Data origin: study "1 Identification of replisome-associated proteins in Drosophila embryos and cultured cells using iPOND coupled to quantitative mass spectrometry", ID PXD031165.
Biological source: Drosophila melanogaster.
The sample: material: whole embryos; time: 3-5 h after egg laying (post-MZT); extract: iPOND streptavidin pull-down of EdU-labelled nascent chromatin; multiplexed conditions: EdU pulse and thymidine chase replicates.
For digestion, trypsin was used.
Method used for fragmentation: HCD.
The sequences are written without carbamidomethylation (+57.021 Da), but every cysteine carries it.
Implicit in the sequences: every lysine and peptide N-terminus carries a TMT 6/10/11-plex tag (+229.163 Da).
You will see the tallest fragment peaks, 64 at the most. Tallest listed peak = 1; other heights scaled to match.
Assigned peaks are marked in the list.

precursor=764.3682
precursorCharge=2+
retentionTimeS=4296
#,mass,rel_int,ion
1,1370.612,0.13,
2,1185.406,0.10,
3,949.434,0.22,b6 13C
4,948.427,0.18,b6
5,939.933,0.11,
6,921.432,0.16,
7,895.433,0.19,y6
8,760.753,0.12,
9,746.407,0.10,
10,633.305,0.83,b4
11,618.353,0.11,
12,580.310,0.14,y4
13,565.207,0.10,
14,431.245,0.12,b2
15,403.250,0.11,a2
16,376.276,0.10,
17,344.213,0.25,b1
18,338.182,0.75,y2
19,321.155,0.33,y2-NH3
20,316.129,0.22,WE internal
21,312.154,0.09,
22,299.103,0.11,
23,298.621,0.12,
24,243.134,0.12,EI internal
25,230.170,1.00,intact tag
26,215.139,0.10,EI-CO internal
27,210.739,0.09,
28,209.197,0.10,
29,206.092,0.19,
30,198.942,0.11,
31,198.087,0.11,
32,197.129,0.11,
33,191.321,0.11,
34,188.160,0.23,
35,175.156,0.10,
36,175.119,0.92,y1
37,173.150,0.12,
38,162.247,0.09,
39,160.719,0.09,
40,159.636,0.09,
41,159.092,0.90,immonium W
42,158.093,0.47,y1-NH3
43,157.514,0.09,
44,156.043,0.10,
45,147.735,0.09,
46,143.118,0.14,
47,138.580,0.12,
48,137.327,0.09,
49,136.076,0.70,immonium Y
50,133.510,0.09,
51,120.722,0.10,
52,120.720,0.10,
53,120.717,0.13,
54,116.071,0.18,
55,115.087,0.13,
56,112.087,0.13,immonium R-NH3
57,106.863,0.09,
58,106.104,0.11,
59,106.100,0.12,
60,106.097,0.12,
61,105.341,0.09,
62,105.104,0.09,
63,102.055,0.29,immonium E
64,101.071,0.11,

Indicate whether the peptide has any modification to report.
Nope.

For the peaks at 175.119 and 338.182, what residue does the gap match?
The difference is 163.063, which corresponds to tyrosine (Y), residue mass 163.063.

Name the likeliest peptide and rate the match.
NSSDWEIEYR, 0.99

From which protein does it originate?
DNA mismatch repair protein spellchecker 1 (spel1, P43248), residues 113 to 122 (not unique: other genes encoding it, 1).